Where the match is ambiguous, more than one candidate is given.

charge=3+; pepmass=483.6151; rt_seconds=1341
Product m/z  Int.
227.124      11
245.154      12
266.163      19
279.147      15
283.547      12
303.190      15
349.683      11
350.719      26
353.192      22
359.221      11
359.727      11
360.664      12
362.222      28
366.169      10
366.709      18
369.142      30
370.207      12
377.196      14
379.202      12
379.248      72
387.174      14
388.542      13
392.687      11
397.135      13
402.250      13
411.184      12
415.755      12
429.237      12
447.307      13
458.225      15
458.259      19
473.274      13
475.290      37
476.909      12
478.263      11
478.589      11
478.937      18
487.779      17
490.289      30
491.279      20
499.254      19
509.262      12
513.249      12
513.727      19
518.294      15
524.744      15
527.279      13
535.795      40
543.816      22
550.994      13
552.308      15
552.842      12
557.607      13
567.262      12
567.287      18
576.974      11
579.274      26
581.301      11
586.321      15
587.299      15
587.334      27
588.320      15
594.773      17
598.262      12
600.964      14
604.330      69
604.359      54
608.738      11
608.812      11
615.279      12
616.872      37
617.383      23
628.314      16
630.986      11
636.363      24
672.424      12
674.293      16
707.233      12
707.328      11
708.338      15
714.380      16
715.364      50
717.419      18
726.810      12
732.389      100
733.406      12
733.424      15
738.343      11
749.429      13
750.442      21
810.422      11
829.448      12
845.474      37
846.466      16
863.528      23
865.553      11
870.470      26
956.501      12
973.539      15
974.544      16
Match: KHIPQLQEQLSK (confident, 99%)
Chemical formula: C64H109N19O19 | Calculated mass: 1447.8147 Da | Intensity explained: 39% | Bond coverage: 7 of 11 | Protein's organism: Homo sapiens | Neutral mass: 1447.823 Da | Order not shown by the fragments: K1-H2, Q9-K12
Ions assigned:
ion	m/z
b2	266.163
b6 2+	359.221
b3-NH3	362.222
int. QLQ	370.207
b3	379.248
int. EQLS	458.225
y4-NH3	458.259
y4	475.290
y8-H2O 2+	478.263
b8 2+	487.779
int. QLQE	499.254
y9-NH3 2+	527.279
y9 2+	535.795
y5-H2O	586.321
y5-NH3	587.299
b5-NH3	587.334
y5	604.330
b5	604.359
y6-H2O	714.380
y6-NH3	715.364
y6	732.389
y7	845.474
y8-NH3	956.501
y8	973.539
b8	974.544

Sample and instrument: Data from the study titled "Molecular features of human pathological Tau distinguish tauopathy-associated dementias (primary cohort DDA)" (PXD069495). The sample was taken from Homo sapiens. Experimental condition: material: cerebral cortex; clinical group: chronic traumatic encephalopathy; extract: sarkosyl-insoluble fraction. Proteins were cut into peptides with trypsin. The mass spectrometer used for acquisition was timsTOF Pro.